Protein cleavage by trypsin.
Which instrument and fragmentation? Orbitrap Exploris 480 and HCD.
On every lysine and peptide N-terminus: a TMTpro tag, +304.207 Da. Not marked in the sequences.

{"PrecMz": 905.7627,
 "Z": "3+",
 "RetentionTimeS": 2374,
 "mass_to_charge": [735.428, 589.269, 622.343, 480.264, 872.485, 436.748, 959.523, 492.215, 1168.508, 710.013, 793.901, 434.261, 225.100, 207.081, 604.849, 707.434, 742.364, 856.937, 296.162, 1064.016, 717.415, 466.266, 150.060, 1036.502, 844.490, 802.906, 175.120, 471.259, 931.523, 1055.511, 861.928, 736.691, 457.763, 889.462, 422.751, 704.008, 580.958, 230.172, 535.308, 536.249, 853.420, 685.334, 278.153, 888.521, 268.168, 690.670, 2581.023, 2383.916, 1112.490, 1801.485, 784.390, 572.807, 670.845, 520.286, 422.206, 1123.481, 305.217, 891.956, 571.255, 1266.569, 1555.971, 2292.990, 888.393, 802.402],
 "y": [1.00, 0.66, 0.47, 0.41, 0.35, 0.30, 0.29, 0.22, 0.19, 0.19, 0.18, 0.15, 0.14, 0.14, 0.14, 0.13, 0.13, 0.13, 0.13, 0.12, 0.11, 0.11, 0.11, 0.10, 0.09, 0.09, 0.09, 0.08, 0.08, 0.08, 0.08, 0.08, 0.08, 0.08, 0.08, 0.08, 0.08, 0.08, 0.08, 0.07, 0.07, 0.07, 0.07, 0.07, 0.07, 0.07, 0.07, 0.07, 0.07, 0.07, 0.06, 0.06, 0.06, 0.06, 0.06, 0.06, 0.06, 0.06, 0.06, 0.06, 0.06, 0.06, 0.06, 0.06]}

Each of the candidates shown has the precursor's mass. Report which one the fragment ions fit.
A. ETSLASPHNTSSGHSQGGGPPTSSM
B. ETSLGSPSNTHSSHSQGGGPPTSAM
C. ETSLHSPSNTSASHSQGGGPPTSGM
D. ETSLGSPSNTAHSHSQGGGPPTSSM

Candidate C.

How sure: 99%
What each peak is: y1 (150.060); y2 (207.081); int(HS) (225.100); int(PPT-H2O) (278.153); int(PPT) (296.162); whole tag (305.217); b1 (434.261); b5++ (436.748); b6-H2O++ (471.259); b6++ (480.264); y5 (492.215); b2 (535.308); y6-H2O (571.255); y6 (589.269); b3 (622.343); b10-H2O++ (670.845); a4 (707.434); b4-H2O (717.415); b4 (735.428); b13++ (802.402); b13++ 13C (802.906); a5 (844.490); b14-H2O++ (861.928); b5 (872.485); y10 (888.393); a6 (931.523); b6 (959.523); b19-NH3++ (1055.511); b19++ (1064.016); y12 (1112.490)